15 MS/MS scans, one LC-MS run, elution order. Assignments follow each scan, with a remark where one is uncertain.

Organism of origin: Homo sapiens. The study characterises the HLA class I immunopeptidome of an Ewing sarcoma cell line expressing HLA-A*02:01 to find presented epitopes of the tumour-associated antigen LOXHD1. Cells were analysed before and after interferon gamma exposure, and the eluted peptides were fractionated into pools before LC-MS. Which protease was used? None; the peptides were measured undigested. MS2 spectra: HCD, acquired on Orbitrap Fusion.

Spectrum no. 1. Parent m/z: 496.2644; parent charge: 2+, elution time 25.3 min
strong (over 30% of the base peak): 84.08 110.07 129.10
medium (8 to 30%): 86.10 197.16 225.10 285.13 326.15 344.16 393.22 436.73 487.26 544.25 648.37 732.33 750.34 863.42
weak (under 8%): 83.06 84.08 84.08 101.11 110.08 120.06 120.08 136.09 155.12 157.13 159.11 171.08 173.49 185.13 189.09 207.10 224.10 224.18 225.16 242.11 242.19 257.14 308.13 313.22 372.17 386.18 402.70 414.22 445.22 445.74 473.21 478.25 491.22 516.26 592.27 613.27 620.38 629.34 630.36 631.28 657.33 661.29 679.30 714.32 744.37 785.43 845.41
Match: KLASTFHST
Estimated confidence: 99%
Alternative assignments: none
Interpreted peaks: 84.08 is Imm-K-NH3; 86.10 is Imm-L/I; 101.11 is a_1; 110.07 is Imm-H; 120.06 is y_1; 120.08 is Imm-F; 157.13 is internal LA-CO; 185.13 is internal LA; 189.09 is y_2-H2O; 207.10 is y_2; 224.18 is b_2-H2O; 225.10 is internal HS; 225.16 is b_2-NH3; 242.19 is b_2; 257.14 is internal FH-CO; 285.13 is internal FH; 313.22 is b_3; 326.15 is y_3-H2O; 344.16 is y_3; 372.17 is internal FHS; 386.18 is internal TFH; 393.22 is b_7(2+); 436.73 is b_8(2+); 473.21 is y_4-H2O; 487.26 is p-H2O(2+); 491.22 is y_4; 592.27 is y_5; 620.38 is a_6; 630.36 is b_6-H2O; 648.37 is b_6; 661.29 is y_6-H2O; 679.30 is y_6; 732.33 is y_7-H2O; 750.34 is y_7; 785.43 is b_7; 845.41 is y_8-H2O; 863.42 is y_8

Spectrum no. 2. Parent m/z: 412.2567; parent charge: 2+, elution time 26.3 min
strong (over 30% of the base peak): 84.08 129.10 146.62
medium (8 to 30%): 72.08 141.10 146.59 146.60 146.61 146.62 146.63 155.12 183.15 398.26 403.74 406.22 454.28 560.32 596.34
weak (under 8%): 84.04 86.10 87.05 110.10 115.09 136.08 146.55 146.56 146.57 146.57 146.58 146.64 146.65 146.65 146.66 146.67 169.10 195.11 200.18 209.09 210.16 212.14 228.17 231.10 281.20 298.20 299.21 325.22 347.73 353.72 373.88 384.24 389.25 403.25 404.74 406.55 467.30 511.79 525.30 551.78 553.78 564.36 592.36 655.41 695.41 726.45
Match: KVAPAPAAV
Estimated confidence: 99%
Alternative assignments: none
Interpreted peaks: 72.08 is Imm-V; 84.08 is Imm-K-NH3; 200.18 is a_2; 210.16 is b_2-H2O; 228.17 is b_2; 281.20 is b_3-H2O; 299.21 is b_3; 353.72 is b_8(2+); 403.25 is p-H2O(2+); 403.74 is p-NH3(2+); 467.30 is b_5; 525.30 is y_6; 596.34 is y_7; 695.41 is y_8

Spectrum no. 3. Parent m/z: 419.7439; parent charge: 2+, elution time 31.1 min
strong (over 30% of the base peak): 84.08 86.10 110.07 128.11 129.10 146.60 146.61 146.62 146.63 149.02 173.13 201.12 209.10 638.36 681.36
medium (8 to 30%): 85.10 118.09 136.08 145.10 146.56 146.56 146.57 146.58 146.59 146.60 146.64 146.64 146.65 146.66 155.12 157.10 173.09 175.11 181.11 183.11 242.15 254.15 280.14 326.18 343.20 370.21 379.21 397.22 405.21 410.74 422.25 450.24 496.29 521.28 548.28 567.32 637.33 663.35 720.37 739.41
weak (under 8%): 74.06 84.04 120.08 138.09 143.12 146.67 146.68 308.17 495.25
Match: VTAAVAHAV
Estimated confidence: 99%
Alternative assignments: none
Interpreted peaks: 74.06 is Imm-T; 110.07 is Imm-H; 118.09 is y_1; 173.13 is a_2; 183.11 is b_2-H2O; 201.12 is b_2; 242.15 is internal AAV; 254.15 is b_3-H2O; 280.14 is internal AHA; 308.17 is y_3-H2O; 326.18 is y_3; 343.20 is b_4; 370.21 is y_8(2+); 379.21 is y_4-H2O; 397.22 is y_4; 410.74 is p-H2O(2+); 496.29 is y_5; 567.32 is y_6; 638.36 is y_7; 739.41 is y_8

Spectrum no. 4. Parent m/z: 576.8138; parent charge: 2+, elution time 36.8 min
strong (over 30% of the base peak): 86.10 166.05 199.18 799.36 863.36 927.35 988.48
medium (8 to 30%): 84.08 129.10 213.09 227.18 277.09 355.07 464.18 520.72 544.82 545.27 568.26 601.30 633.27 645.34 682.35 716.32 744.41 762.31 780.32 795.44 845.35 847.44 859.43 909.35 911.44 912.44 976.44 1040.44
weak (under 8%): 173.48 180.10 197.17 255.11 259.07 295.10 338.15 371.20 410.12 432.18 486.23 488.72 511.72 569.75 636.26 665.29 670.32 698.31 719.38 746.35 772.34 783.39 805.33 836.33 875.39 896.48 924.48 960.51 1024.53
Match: KIQSFINRM(ox)
Estimated confidence: 90%
Alternative assignments: none
Interpreted peaks: 84.08 is Imm-K-NH3; 86.10 is Imm-L/I; 166.05 is y_1; 544.82 is p-CH4SO(2+); 719.38 is y_6-CH4SO; 783.39 is y_6; 847.44 is y_7-CH4SO; 911.44 is y_7; 1024.53 is y_8

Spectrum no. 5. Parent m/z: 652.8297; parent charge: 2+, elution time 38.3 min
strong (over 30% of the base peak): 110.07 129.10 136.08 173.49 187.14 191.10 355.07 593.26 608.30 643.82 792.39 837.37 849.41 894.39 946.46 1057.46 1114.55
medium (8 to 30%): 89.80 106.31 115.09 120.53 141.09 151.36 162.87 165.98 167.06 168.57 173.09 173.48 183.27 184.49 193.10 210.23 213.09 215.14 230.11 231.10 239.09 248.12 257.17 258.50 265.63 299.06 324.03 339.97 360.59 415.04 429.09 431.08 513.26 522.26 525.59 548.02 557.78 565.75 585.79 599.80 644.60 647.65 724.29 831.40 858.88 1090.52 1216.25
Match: TLYREEGPPATA
Estimated confidence: 99%
Alternative assignments: none
Interpreted peaks: 136.08 is Imm-Y; 173.09 is y_2-H2O; 187.14 is a_2; 191.10 is y_2; 215.14 is b_2; 513.26 is y_6; 522.26 is b_9(2+); 557.78 is b_10(2+); 608.30 is b_11(2+); 643.82 is p-H2O(2+); 792.39 is b_6; 831.40 is b_7-H2O; 849.41 is b_7; 946.46 is b_8; 1090.52 is y_10; 1114.55 is b_10

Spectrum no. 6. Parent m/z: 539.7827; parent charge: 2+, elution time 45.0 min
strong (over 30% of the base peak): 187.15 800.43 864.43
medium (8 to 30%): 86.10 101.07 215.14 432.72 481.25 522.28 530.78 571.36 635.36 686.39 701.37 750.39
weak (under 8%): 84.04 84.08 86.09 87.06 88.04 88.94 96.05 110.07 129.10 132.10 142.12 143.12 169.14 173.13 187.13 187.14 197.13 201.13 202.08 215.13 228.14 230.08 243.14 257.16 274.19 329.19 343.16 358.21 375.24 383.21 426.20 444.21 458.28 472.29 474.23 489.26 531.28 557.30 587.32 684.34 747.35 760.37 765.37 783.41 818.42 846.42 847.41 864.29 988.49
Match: TLNDIM(ox)TRV
Estimated confidence: 99%
Alternative assignments: none
Interpreted peaks: 86.10 is Imm-L/I; 87.06 is Imm-N; 88.04 is Imm-D; 187.15 is a_2; 197.13 is b_2-H2O; 202.08 is internal ND-CO; 215.14 is b_2; 228.14 is internal LN; 230.08 is internal ND; 257.16 is y_2-NH3; 274.19 is y_2; 329.19 is b_3; 343.16 is internal LND; 358.21 is y_3-NH3; 375.24 is y_3; 426.20 is b_4-H2O; 432.72 is y_7(2+); 444.21 is b_4; 458.28 is y_4-CH4SO; 481.25 is b_8(2+); 489.26 is y_8(2+); 522.28 is y_4; 530.78 is p-H2O(2+); 531.28 is p-NH3(2+); 557.30 is b_5; 571.36 is y_5-CH4SO; 635.36 is y_5; 686.39 is y_6-CH4SO; 750.39 is y_6; 800.43 is y_7-CH4SO; 846.42 is y_7-H2O; 847.41 is y_7-NH3; 864.43 is y_7

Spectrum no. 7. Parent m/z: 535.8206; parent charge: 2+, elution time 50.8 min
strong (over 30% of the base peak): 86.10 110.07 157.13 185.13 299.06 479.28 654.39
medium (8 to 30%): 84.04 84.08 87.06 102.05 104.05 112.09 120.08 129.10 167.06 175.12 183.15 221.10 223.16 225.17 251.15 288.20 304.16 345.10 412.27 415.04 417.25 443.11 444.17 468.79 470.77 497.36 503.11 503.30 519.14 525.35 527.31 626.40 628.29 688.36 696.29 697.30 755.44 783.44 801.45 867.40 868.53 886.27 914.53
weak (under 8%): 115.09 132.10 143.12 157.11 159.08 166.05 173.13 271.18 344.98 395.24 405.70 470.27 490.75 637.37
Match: RLAALEERL
Estimated confidence: 99%
Alternative assignments: none
Interpreted peaks: 84.04 is Imm-E-H2O; 86.10 is Imm-L/I; 102.05 is Imm-E; 112.09 is Imm-R-NH3; 132.10 is y_1; 271.18 is y_2-NH3; 288.20 is y_2; 395.24 is b_4-NH3; 412.27 is b_4; 417.25 is y_3; 470.27 is b_8(2+); 497.36 is a_5; 525.35 is b_5; 527.31 is p-NH3(2+); 626.40 is a_6; 637.37 is b_6-NH3; 654.39 is b_6; 755.44 is a_7; 783.44 is b_7; 801.45 is y_7; 914.53 is y_8

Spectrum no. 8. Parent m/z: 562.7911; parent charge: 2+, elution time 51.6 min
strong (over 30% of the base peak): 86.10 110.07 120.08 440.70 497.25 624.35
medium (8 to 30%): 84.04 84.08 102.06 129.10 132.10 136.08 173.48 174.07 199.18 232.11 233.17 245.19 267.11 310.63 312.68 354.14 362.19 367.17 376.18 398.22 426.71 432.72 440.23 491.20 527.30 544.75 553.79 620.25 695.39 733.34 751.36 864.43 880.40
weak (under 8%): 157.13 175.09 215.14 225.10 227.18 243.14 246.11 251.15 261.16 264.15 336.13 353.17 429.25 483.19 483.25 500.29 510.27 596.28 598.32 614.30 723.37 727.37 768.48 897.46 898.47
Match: FLHESHELL
Estimated confidence: 99%
Alternative assignments: none
Interpreted peaks: 84.04 is Imm-E-H2O; 86.10 is Imm-L/I; 102.06 is Imm-E; 110.07 is Imm-H; 120.08 is Imm-F; 132.10 is y_1; 215.14 is internal EL-CO; 225.10 is internal SH; 227.18 is y_2-H2O; 233.17 is a_2; 243.14 is internal EL; 245.19 is y_2; 251.15 is internal LH; 261.16 is b_2; 267.11 is internal HE; 336.13 is internal HES-H2O; 354.14 is internal HES; 376.18 is b_6(2+); 398.22 is b_3; 432.72 is y_7(2+); 440.70 is b_7(2+); 483.19 is internal ESHE; 491.20 is internal HESH; 497.25 is b_8(2+); 553.79 is p-H2O(2+); 598.32 is y_5; 614.30 is b_5; 723.37 is a_6; 727.37 is y_6; 751.36 is b_6; 864.43 is y_7; 880.40 is b_7

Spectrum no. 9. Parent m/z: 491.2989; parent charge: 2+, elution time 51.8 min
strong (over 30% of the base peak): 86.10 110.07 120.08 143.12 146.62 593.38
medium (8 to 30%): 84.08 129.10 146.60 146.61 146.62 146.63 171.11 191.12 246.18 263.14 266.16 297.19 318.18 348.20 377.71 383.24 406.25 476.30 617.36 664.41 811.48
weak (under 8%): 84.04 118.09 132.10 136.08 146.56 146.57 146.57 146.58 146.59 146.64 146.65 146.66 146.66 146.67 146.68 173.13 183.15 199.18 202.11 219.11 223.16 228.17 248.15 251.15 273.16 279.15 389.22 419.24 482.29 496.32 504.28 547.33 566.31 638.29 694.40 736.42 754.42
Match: GLFAPIHKV
Estimated confidence: 99%
Alternative assignments: none
Interpreted peaks: 84.08 is Imm-K-NH3; 86.10 is Imm-L/I; 110.07 is Imm-H; 118.09 is y_1; 120.08 is Imm-F; 143.12 is a_2; 171.11 is b_2; 191.12 is internal FA-CO; 219.11 is internal FA; 223.16 is internal IH-CO; 228.17 is y_2-H2O; 246.18 is y_2; 251.15 is internal IH; 266.16 is internal HK; 297.19 is y_5(2+); 318.18 is b_3; 348.20 is internal PIH; 383.24 is y_3; 389.22 is b_4; 406.25 is y_7(2+); 419.24 is internal APIH; 476.30 is internal PIHK; 482.29 is p-H2O(2+); 496.32 is y_4; 593.38 is y_5; 664.41 is y_6; 736.42 is b_7; 811.48 is y_7

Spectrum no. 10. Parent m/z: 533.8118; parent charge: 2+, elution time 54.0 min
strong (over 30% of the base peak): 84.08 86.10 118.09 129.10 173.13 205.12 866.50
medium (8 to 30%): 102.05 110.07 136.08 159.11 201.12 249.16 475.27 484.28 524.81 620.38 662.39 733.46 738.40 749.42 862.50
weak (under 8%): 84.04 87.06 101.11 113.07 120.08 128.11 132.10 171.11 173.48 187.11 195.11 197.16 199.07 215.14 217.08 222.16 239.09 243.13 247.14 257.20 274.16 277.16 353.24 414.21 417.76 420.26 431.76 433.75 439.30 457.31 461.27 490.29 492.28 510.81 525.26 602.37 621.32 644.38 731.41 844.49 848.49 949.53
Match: SLKKYLESV
Estimated confidence: 99%
Alternative assignments: none
Interpreted peaks: 84.04 is Imm-E-H2O; 84.08 is Imm-K-NH3; 86.10 is Imm-L/I; 101.11 is Imm-K; 102.05 is Imm-E; 118.09 is y_1; 136.08 is Imm-Y; 173.13 is a_2; 187.11 is y_2-H2O; 199.07 is internal ES-H2O; 201.12 is b_2; 205.12 is y_2; 215.14 is internal LE-CO; 217.08 is internal ES; 243.13 is internal LE; 249.16 is internal YL-CO; 257.20 is internal KK; 277.16 is internal YL; 420.26 is internal KKY; 431.76 is b_7(2+); 433.75 is y_7(2+); 439.30 is b_4-H2O; 457.31 is b_4; 475.27 is b_8(2+); 490.29 is y_8(2+); 524.81 is p-H2O(2+); 602.37 is b_5-H2O; 620.38 is b_5; 733.46 is b_6; 738.40 is y_6; 844.49 is b_7-H2O; 848.49 is y_7-H2O; 862.50 is b_7; 866.50 is y_7; 949.53 is b_8

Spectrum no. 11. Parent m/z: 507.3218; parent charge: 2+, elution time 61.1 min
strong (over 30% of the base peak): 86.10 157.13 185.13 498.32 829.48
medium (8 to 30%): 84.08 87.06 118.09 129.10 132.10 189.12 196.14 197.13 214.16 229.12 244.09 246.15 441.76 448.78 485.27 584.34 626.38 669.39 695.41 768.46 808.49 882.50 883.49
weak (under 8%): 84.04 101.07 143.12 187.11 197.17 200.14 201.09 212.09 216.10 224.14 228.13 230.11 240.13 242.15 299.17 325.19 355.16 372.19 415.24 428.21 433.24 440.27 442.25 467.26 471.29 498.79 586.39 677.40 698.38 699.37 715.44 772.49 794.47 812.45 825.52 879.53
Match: QLTQKLLAV
Estimated confidence: 50%
Alternative assignments: QIKDVKIGL (prob. 40%)
Interpreted peaks (first sequence): 84.04 is Imm-Q-NH3; 84.08 is Imm-K-NH3; 86.10 is Imm-L/I; 101.07 is a_1; 118.09 is y_1; 189.12 is y_2; 214.16 is a_2; 224.14 is b_2-H2O; 242.15 is b_2; 325.19 is b_3-H2O; 440.27 is b_8-NH3(2+); 448.78 is b_8(2+); 471.29 is internal LTQK; 498.32 is p-H2O(2+); 695.41 is b_6-NH3; 772.49 is y_7; 808.49 is b_7-NH3; 825.52 is b_7; 879.53 is b_8-NH3
Looks chimeric with: ALNEKLVNL, 2+, precursor 507.30. Ions: 132.10 is y_1; 185.13 is b_2; 246.15 is y_2; 299.17 is b_3; 428.21 is b_4; 586.39 is y_5; 669.39 is b_6; 715.44 is y_6; 768.46 is b_7; 829.48 is y_7; 882.50 is b_8

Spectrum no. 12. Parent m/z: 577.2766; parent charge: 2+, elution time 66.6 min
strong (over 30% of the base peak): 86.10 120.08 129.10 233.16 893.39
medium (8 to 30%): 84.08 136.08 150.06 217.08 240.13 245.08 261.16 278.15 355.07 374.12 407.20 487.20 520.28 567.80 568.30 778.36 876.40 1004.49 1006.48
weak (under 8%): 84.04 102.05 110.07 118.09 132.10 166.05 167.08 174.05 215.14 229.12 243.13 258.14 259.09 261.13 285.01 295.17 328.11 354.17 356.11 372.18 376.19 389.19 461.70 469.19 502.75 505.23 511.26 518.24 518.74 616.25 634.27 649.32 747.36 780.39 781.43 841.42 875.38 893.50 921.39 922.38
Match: FIDEELEKM
Estimated confidence: 99%
Alternative assignments: none
Interpreted peaks: 84.04 is Imm-E-H2O; 84.08 is Imm-K-NH3; 86.10 is Imm-L/I; 102.05 is Imm-E; 120.08 is Imm-F; 150.06 is y_1; 215.14 is internal EL-CO; 217.08 is internal DE-CO; 229.12 is internal ID; 233.16 is a_2; 240.13 is internal EK-H2O; 243.13 is internal EL; 245.08 is internal DE; 258.14 is internal EK; 259.09 is internal EE; 261.13 is y_2-NH3; 261.16 is b_2; 278.15 is y_2; 354.17 is internal EEL-H2O; 356.11 is internal DEE-H2O; 372.18 is internal EEL; 374.12 is internal DEE; 376.19 is b_3; 389.19 is y_3-H2O; 407.20 is y_3; 487.20 is internal IDEE; 502.75 is b_8(2+); 505.23 is b_4; 520.28 is y_4; 634.27 is b_5; 649.32 is y_5; 747.36 is b_6; 778.36 is y_6; 875.38 is y_7-H2O; 876.40 is b_7; 893.39 is y_7; 1004.49 is b_8; 1006.48 is y_8

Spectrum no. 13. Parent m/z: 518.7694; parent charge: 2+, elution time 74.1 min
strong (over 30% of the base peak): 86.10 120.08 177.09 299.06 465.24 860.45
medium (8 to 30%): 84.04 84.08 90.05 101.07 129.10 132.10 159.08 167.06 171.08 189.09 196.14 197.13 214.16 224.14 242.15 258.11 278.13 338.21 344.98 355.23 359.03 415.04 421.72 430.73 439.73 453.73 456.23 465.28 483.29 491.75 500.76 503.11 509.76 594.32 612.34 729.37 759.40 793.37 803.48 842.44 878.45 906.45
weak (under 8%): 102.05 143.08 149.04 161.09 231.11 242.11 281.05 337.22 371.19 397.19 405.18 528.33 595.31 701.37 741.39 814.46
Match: QLIQEFTSA
Estimated confidence: 99%
Alternative assignments: none
Interpreted peaks: 84.04 is Imm-E-H2O; 86.10 is Imm-L/I; 90.05 is y_1; 101.07 is a_1; 102.05 is Imm-E; 120.08 is Imm-F; 159.08 is y_2-H2O; 161.09 is internal TS-CO; 171.08 is internal TS-H2O; 177.09 is y_2; 189.09 is internal TS; 214.16 is a_2; 224.14 is b_2-H2O; 242.15 is b_2; 258.11 is internal QE; 278.13 is y_3; 337.22 is b_3-H2O; 338.21 is b_3-NH3; 355.23 is b_3; 371.19 is internal IQE; 405.18 is internal QEF; 465.28 is b_4-H2O; 483.29 is b_4; 509.76 is p-H2O(2+); 594.32 is b_5-H2O; 595.31 is b_5-NH3; 612.34 is b_5; 741.39 is b_6-H2O; 759.40 is b_6; 842.44 is b_7-H2O; 860.45 is b_7

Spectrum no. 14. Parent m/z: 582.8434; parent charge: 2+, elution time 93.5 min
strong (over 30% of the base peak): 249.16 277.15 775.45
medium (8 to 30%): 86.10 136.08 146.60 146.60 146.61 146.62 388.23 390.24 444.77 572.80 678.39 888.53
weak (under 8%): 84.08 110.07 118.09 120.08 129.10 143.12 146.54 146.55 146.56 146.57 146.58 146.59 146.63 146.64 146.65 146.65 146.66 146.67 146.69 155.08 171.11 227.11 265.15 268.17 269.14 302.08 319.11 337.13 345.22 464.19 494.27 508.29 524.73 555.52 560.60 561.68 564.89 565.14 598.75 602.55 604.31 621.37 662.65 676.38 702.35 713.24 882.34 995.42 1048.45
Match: YLLPGLSRFV
Estimated confidence: 99%
Alternative assignments: none
Interpreted peaks: 86.10 is Imm-L/I; 118.09 is y_1; 120.08 is Imm-F; 136.08 is Imm-Y; 143.12 is internal GL-CO; 155.08 is internal PG; 171.11 is internal GL; 249.16 is a_2; 265.15 is y_2; 268.17 is internal LPG; 277.15 is b_2; 388.23 is y_7(2+); 390.24 is b_3; 444.77 is y_8(2+); 508.29 is y_4; 621.37 is y_5; 678.39 is y_6; 775.45 is y_7; 888.53 is y_8

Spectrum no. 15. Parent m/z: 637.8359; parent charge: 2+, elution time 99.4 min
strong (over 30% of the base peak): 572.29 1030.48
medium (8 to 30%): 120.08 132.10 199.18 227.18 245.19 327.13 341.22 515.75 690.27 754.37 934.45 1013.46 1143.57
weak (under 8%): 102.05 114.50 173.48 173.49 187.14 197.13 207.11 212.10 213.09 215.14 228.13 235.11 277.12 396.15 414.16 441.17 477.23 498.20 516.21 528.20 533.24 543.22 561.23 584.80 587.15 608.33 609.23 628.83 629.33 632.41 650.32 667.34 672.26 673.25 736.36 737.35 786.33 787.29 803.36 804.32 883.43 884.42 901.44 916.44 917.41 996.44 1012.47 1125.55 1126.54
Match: ILNPDNSFEIL
Estimated confidence: 99%
Alternative assignments: none
Interpreted peaks: 102.05 is Imm-E; 120.08 is Imm-F; 132.10 is y_1; 199.18 is a_2; 207.11 is internal SF-CO; 212.10 is internal NP; 213.09 is internal PD; 227.18 is b_2; 228.13 is internal LN; 235.11 is internal SF; 245.19 is y_2; 277.12 is internal FE; 327.13 is internal NPD; 341.22 is b_3; 414.16 is internal PDNS; 441.17 is internal NPDN; 477.23 is internal SFEI; 561.23 is internal PDNSF; 608.33 is y_5; 628.83 is p-H2O(2+); 629.33 is p-NH3(2+); 650.32 is b_6-NH3; 667.34 is b_6; 690.27 is internal PDNSFE; 736.36 is b_7-H2O; 737.35 is b_7-NH3; 754.37 is b_7; 883.43 is b_8-H2O; 884.42 is b_8-NH3; 901.44 is b_8; 916.44 is y_8-H2O; 934.45 is y_8; 1012.47 is b_9-H2O; 1013.46 is b_9-NH3; 1030.48 is b_9; 1125.55 is b_10-H2O; 1126.54 is b_10-NH3; 1143.57 is b_10